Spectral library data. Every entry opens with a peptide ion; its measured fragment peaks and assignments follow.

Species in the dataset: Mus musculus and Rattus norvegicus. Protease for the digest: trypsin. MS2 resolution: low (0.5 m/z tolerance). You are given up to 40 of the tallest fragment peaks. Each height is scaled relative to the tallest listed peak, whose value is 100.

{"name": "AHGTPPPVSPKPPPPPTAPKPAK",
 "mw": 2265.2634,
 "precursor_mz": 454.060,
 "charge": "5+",
 "peaks": [[259.3, 4], [281.2, 13, "b6++"], [329.8, 7], [367.4, 3], [379.4, 3], [390.1, 4], [400.1, 4], [405.6, 4], [418.5, 6], [419.4, 4], [421.7, 4], [422.7, 4], [423.6, 4], [424.8, 6], [427.7, 11], [428.4, 4], [432.3, 4], [464.3, 10, "b5"], [476.0, 5], [498.1, 5], [502.6, 3], [504.2, 26, "y15+++"], [504.8, 4], [507.4, 3], [516.5, 9], [537.3, 19, "y16+++"], [542.4, 6], [543.6, 7], [562.7, 4], [563.7, 13], [569.7, 100, "y17+++"], [570.5, 4], [571.7, 4], [580.5, 9], [584.1, 4], [588.3, 3], [599.5, 3, "y12++"], [602.0, 13, "y18+++"], [712.2, 3], [755.9, 5]]}
Confidence: near certain

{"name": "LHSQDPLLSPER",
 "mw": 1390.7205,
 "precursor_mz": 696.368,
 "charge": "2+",
 "peaks": [[234.1, 5], [251.1, 24, "b2"], [302.2, 6], [320.2, 12, "b3-H2O"], [358.4, 7], [401.3, 10, "y3"], [488.3, 31, "y4"], [546.3, 10], [563.4, 13, "b5-H2O"], [564.7, 5], [581.3, 38, "b5"], [601.4, 9, "y5"], [603.6, 71], [610.1, 6], [631.0, 11, "y11-H2O++"], [634.1, 6], [639.8, 31, "y11++"], [643.2, 7], [644.9, 7], [650.2, 5], [654.4, 8], [656.2, 11], [660.7, 38], [663.6, 6], [664.6, 5], [670.1, 12], [741.6, 6], [791.5, 6, "b7"], [811.5, 100, "y7"], [812.6, 6, "y7 isotope"], [852.0, 15], [854.9, 7], [860.6, 7], [904.6, 19, "b8"], [926.6, 14, "y8"], [991.7, 6, "b9"], [1054.7, 37, "y9"], [1123.7, 11, "y10-H2O"], [1141.7, 83, "y10"], [1205.8, 6]]}
Confidence: near certain

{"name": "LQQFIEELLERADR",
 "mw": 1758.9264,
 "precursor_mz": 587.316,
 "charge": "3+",
 "peaks": [[225.1, 3, "b2-NH3"], [242.1, 5, "b2"], [370.3, 2], [436.9, 2], [466.0, 2], [469.3, 2], [501.2, 6], [506.5, 3], [508.5, 2], [521.0, 2], [529.6, 2], [530.6, 2], [543.7, 9, "y13-H2O+++"], [544.3, 4], [548.1, 2], [549.6, 2], [556.9, 3, "y9-H2O++"], [557.6, 3], [559.4, 3], [560.6, 2], [622.4, 11, "y10++ or b10++"], [642.4, 2], [650.7, 5], [657.6, 2], [668.2, 2], [669.0, 2], [673.2, 9], [688.5, 2], [696.0, 33, "y11++"], [700.7, 2], [708.1, 2], [751.3, 24, "y12-H2O++ or y12-NH3++"], [752.0, 3], [758.8, 2], [760.0, 100, "y12++"], [760.9, 2], [807.2, 2], [815.5, 14], [824.0, 5, "y13++"], [931.7, 2]]}
Confidence: near certain